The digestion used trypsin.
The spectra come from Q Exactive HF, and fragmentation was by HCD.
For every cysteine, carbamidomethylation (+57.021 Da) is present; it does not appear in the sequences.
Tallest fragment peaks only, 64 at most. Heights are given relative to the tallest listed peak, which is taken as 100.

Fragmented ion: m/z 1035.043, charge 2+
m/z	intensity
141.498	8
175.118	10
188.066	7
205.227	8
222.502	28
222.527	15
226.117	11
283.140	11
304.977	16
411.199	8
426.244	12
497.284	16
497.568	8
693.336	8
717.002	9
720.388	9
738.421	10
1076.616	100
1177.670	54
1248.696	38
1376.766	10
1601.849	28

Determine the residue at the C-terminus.
Arginine [R].

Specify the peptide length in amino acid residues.
A total of 23 residues.

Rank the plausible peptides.
GAGPGAGPQQATPGALLQAGPPR
Match confidence: 0.99

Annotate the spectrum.
175.118: y1, 226.117: internal PQ, 283.140: b4, 411.199: b6, 426.244: y4, 497.284: y5, 693.336: b9, 738.421: y7, 1076.616: y11, 1177.670: y12, 1248.696: y13, 1376.766: y14, 1601.849: y16

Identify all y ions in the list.
y1, y4, y5, y7, y11, y12, y13, y14 and y16.

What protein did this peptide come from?
U5 small nuclear ribonucleoprotein 40 kDa protein (Snrnp40, Q6PE01), residues 30 to 52.

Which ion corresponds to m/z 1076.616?
m/z 1076.616 is identified as y11, representing the last 11 residues (PGALLQAGPPR), charge 1+.